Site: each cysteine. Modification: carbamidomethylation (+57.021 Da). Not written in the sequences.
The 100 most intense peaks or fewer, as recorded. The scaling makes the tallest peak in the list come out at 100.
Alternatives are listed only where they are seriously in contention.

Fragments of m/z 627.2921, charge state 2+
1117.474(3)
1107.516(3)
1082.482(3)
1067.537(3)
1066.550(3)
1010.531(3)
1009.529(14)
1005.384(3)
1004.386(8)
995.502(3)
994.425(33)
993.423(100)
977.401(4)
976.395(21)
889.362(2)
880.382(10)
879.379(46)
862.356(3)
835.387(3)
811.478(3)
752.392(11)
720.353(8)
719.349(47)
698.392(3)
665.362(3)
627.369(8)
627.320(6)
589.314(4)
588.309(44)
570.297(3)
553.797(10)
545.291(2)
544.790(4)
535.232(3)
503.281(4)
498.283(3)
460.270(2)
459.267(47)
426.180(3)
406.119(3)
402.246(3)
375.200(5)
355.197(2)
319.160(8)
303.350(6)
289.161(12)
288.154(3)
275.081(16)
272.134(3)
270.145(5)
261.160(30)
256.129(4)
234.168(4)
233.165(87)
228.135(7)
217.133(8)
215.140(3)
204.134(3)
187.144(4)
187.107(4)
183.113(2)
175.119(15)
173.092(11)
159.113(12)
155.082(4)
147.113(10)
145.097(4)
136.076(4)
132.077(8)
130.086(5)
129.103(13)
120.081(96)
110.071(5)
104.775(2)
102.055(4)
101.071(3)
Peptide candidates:
1. FLNCMEGINR (prob. 99%)
Mods: only the fixed ones
Calculated monoisotopic mass: 1252.5693 Da
Bond coverage: 8 of 9
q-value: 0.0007
Precursor neutral mass: 1252.570 Da
Residues the ladder does not order: F1-L2
Annotated peaks:
mz,ion
102.06,immonium E
120.08,immonium F
175.12,y1
228.14,int. LN
233.17,a2
234.17,a2 isotope
261.16,b2
272.13,y2-NH3
275.08,int. NC
289.16,y2
375.20,b3
402.25,y3
406.12,int. NCM
459.27,y4
460.27,y4 isotope
535.23,b4
570.30,y5-H2O
588.31,y5
589.31,y5 isotope
719.35,y6
720.35,y6 isotope
862.36,y7-NH3
879.38,y7
880.38,y7 isotope
976.40,y8-NH3
977.40,y8-NH3 isotope
993.42,y8
994.43,y8 isotope

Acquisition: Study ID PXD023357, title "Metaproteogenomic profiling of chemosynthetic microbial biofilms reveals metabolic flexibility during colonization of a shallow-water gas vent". Experimental condition: organism: microbial mat metagenome (Epsilon- and Gammaproteobacteria); material: filamentous microbial biofilm; setting: shallow-water marine gas vent, about 3 m depth; extract: total protein, Laemmli buffer and urea, in-gel trypsin digest; method: label-free nanoLC-MS/MS, C18, Q Exactive HF, data-dependent acquisition. Proteins were digested with trypsin.